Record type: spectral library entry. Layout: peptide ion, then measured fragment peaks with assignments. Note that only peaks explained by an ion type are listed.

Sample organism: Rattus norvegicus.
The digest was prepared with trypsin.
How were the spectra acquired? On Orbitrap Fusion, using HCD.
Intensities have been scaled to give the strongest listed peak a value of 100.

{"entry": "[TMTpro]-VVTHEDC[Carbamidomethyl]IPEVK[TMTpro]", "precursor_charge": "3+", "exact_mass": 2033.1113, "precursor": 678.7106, "data": [[199.108, 9, "int. PE-CO"], [227.103, 14, "int. PE"], [239.114, 4, "int. TH"], [267.109, 3, "int. HE"], [305.214, 9, "cleaved tag"], [326.171, 4, "int. PEV"], [362.227, 9, "b4-H2O 2+"], [371.233, 33, "b4 2+"], [376.288, 5, "a1"], [382.136, 5, "int. HED"], [388.746, 9, "y4 2+"], [404.283, 19, "b1"], [405.108, 4, "int. EDC[Carbamidomethyl]"], [435.754, 39, "b5 2+"], [451.320, 41, "y1"], [483.184, 3, "int. THED"], [484.262, 6, "b6-H2O 2+"], [493.267, 100, "b6 2+"], [503.351, 21, "b2"], [542.166, 2, "int. HEDC[Carbamidomethyl]"], [550.388, 31, "y2"], [564.278, 2, "b7-H2O 2+"], [573.283, 37, "b7 2+"], [586.388, 10, "b3-H2O"], [604.399, 42, "b3"], [629.824, 3, "b8 2+"], [661.420, 4, "y3-H2O"], [713.464, 3, "a4"], [741.459, 9, "b4"], [776.484, 78, "y4"], [870.501, 3, "b5"], [985.527, 6, "b6"], [1145.558, 4, "b7"]]}
Posterior probability: 0.99

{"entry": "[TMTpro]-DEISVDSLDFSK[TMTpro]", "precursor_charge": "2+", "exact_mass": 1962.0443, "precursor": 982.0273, "data": [[120.081, 6, "immonium F"], [305.215, 43, "cleaved tag"], [420.241, 77, "b1"], [451.320, 65, "y1"], [521.289, 21, "a2"], [538.352, 53, "y2"], [549.284, 100, "b2"], [634.372, 21, "a3"], [662.368, 55, "b3"], [667.411, 6, "y3-H2O"], [685.420, 77, "y3"], [721.405, 10, "a4"], [731.389, 20, "b4-H2O"], [749.400, 41, "b4"], [800.447, 34, "y4"], [820.474, 8, "a5"], [830.458, 14, "b5-H2O"], [848.466, 21, "b5"], [913.534, 10, "y5"], [963.494, 47, "b6"], [1000.562, 44, "y6"], [1032.514, 8, "b7-H2O"], [1050.526, 30, "b7"], [1115.588, 22, "y7"], [1145.597, 7, "b8-H2O"], [1163.611, 5, "b8"], [1214.655, 7, "y8"], [1278.636, 44, "b9"], [1301.687, 19, "y9"], [1425.701, 8, "b10"]]}
Posterior probability: 0.99

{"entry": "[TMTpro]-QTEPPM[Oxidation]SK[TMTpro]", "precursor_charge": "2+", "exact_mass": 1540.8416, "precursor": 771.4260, "data": [[305.215, 28, "cleaved tag"], [405.278, 13, "a1"], [433.273, 38, "b1"], [451.320, 21, "y1"], [534.321, 25, "b2"], [538.352, 13, "y2"], [621.389, 10, "y3-CH4SO"], [635.368, 18, "a3"], [645.353, 8, "b3-H2O"], [663.364, 72, "b3"], [718.442, 16, "y4-CH4SO"], [739.429, 67, "p-CH4SO 2+"], [760.416, 9, "b4"], [782.441, 7, "y4"], [815.495, 100, "y5-CH4SO"], [879.493, 32, "y5"], [1045.583, 5, "y7-CH4SO"]]}
Posterior probability: 0.99

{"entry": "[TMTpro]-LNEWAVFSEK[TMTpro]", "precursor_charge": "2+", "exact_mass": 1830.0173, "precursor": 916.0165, "data": [[120.081, 8, "immonium F"], [159.091, 8, "immonium W"], [244.093, 6, "int. NE"], [305.214, 83, "cleaved tag"], [390.303, 43, "a1"], [418.298, 70, "b1"], [430.171, 10, "int. NEW"], [451.320, 100, "y1"], [501.209, 11, "int. NEWA"], [504.347, 9, "a2"], [532.341, 40, "b2"], [580.362, 23, "y2"], [633.389, 26, "a3"], [661.383, 80, "b3"], [667.394, 59, "y3"], [814.462, 55, "y4"], [819.467, 29, "a4"], [847.462, 62, "b4"], [890.507, 6, "a5"], [913.529, 32, "y5"], [918.499, 98, "b5"], [984.567, 24, "y6"], [989.574, 7, "a6"], [1017.567, 54, "b6"], [1136.640, 9, "a7"], [1164.636, 19, "b7"], [1170.648, 14, "y7"]]}
Posterior probability: 0.99